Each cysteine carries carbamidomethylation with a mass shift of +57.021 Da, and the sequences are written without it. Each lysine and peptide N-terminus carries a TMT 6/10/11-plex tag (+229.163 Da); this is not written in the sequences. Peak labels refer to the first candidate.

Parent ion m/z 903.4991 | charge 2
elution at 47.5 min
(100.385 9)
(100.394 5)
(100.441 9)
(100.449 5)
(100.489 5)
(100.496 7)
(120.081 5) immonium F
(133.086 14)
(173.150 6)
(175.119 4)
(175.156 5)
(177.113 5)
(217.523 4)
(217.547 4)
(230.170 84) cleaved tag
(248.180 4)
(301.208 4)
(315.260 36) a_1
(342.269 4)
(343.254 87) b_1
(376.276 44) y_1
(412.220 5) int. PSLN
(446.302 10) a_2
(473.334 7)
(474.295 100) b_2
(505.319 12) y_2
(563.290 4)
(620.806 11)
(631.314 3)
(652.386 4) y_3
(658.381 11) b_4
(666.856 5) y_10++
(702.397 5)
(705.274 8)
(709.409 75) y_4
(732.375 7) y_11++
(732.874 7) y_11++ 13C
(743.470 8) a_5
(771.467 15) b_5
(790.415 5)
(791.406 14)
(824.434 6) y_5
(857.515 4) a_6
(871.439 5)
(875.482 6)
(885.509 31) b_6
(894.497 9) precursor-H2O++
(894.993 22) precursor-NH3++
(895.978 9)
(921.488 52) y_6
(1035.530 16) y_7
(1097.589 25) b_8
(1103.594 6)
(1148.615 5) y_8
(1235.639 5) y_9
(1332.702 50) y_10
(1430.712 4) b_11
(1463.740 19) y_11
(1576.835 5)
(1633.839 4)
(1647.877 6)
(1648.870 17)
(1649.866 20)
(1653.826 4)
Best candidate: IMPSLNPDGFEK, 99%
Molecular formula: C76[13C]8H134N16[15N]2O23S
Theoretical neutral mass: 1804.9799 Da
Error: +2.1 ppm
Bond coverage: 11 of 11
Protein match: Carboxypeptidase E (Cpe, P15087)
Species: Rattus norvegicus
Neutral mass: 1804.984 Da

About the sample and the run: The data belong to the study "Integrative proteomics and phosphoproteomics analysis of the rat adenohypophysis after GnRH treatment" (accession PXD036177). Sample source (organism): Rattus norvegicus. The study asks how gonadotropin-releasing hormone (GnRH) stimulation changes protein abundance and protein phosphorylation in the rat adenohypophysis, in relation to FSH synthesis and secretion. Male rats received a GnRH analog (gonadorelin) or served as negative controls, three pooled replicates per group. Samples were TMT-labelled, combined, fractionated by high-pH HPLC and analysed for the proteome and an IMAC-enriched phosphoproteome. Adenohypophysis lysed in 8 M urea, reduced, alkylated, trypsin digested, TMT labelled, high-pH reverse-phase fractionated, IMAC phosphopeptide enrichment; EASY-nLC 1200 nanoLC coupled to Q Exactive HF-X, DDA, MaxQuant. Conditions of this sample: material: adenohypophysis; multiplexed conditions: negative control and GnRH (gonadorelin) treated. Digestion of the proteins employed trypsin. How were the ions fragmented? By HCD.